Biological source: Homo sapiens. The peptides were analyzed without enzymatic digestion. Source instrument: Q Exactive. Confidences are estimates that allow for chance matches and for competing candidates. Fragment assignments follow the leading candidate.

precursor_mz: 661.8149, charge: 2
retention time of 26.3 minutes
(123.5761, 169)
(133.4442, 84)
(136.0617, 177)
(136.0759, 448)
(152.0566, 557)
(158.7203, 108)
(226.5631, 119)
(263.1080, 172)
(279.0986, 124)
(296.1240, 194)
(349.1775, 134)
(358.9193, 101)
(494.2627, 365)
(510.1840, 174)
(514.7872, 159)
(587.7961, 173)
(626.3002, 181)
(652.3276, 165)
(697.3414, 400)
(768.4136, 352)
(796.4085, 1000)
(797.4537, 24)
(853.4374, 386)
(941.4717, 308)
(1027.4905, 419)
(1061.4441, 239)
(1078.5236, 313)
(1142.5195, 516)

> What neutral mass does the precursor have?
1321.615 Da, obtained as 2 × (m/z − 1.00728).

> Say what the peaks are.
y2 (296.1240) | y10 (1078.5236) | b5 (626.3002) | b6 (697.3414) | b6^2 (349.1775) | b7 (796.4085) | b8 (853.4374) | b10 (1027.4905) | y2-NH3 (279.0986) | y5-NH3 (510.1840) | a7 (768.4136) | Imm-Y (136.0759)

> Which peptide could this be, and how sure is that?
M[+15.9949]PRPQAVGSSNY
How sure: 99%

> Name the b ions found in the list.
b5, b6, b7, b8 and b10.